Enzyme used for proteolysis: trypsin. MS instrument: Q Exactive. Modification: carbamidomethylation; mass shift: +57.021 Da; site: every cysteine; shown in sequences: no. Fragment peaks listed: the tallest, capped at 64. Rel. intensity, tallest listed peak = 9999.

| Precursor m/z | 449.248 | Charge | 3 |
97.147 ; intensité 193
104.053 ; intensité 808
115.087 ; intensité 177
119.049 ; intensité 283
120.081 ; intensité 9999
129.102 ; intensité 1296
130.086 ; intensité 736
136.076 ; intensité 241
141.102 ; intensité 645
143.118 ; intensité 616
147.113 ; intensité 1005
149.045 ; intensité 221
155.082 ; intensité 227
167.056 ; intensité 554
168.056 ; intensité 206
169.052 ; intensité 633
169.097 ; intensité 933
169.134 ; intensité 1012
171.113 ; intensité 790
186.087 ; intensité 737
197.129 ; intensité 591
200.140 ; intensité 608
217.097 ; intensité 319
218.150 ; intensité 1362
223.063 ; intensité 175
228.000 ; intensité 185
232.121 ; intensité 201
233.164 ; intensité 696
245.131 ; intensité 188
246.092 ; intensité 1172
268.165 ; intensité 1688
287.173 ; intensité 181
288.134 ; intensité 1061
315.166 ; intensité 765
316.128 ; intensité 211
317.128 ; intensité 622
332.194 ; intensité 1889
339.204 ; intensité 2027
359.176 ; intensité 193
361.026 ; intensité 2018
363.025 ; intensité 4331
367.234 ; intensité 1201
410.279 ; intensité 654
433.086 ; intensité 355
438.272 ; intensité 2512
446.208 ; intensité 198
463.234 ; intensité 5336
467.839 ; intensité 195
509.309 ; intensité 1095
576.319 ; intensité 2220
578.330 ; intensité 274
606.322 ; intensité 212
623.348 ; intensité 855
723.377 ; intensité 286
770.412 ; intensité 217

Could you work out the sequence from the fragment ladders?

From precursor m/z 449.248 and charge 3+, the neutral mass comes to 1344.722 Da.

y series, reading in from the C-terminus, initial value water plus a proton (19.018):
y1 147.113: +128.095 = K
y2 218.150: +71.037 = A
y3 332.194: +114.044 = N
y4 463.234: +131.040 = M
y5 576.319: +113.085 = L/I
From the final y ion to the full peptide (MH+): 769.41 = an unassigned stretch

b series from the N-terminal end, starting value H+ (1.007):
b2 169.097: +168.090 = a gap (could be A + P, in either order)
b3 268.165: +99.068 = V
b4 339.204: +71.039 = A
b5 438.272: +99.068 = V
b6 509.309: +71.037 = A
b7 623.348: +114.039 = N
b8 770.412: +147.064 = F

Together the steps give (168.090 Da)VAVANFLMNAK, with each open stretch written as its mass. Each L may be isoleucine.

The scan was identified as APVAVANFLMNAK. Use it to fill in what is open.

- AP: calculated 168.090, observed 168.090
Whole peptide: calculated 1344.722 Da, measured 1344.722.

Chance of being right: 0.99
Fragment ions:
F immonium 120.081
y4 463.234
b5 438.272
y5 576.319
b4 339.204
y3 332.194
b3 268.165
y2 218.150
y1-H2O 129.102
internal PVAV 367.234
internal MN 246.092
b6 509.309
internal PV-CO 169.134
y1 147.113
b2 169.097
b7 623.348
M immonium 104.053
internal VA 171.113
y3-NH3 315.166
internal AN 186.087
y1-NH3 130.086
a5 410.279
a2 141.102
internal MNA 317.128
internal VA-CO 143.118
y2-H2O 200.140
internal PV 197.129
b8 770.412
b7-NH3 606.322
y4 2+ 232.121
y4-NH3 446.208
internal LMN 359.176
internal LM 245.131